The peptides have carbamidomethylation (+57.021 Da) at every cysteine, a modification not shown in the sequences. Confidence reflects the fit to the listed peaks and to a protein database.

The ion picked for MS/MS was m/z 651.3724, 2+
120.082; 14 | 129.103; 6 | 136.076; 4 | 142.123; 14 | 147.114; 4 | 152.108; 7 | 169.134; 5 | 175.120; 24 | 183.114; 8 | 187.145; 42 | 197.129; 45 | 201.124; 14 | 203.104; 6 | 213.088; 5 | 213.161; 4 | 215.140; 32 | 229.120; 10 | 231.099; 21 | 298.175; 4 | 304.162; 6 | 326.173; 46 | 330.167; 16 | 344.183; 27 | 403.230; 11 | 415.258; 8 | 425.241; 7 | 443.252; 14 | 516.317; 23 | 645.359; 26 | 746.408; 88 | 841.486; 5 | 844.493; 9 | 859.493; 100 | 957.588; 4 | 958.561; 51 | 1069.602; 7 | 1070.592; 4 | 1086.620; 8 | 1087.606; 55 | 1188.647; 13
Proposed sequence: LTEVLTEIVER
P(correct): 0.99
Competing matches: none found
Molecular formula: C57H100N14O20 | Calculated monoisotopic mass: 1300.7238 Da | Precursor error: +4.9 ppm | Bonds covered: 10 of 10 | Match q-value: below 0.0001 | Neutral mass: 1300.730 Da
Assignments: y1 (175.120) | y2 (304.162) | y3 (403.230) | y4 (516.317) | y5 (645.359) | y6 (746.408) | y7 (859.493) | y8 (958.561) | y9 (1087.606) | y10 (1188.647) | b2 (215.140) | b3 (344.183) | b4 (443.252) | y7-H2O (841.486) | y9-H2O (1069.602) | b2-H2O (197.129) | b3-H2O (326.173) | b4-H2O (425.241) | a2 (187.145) | a4 (415.258) | int(EV-CO) (201.124) | int(TE-CO) (203.104) | int(TE-H2O) (213.088) | int(VL) (213.161) | int(EV) (229.120) | int(TE) (231.099) | int(TEV) (330.167)

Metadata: Species of origin: Arabidopsis thaliana. Sample details: strain: Col-0; genotype: wild type; material: seedlings (cotyledons); treatment: lincomycin; time: 6 days after sowing; extract: soluble protein fraction. Digested with trypsin. Which instrument? Q Exactive.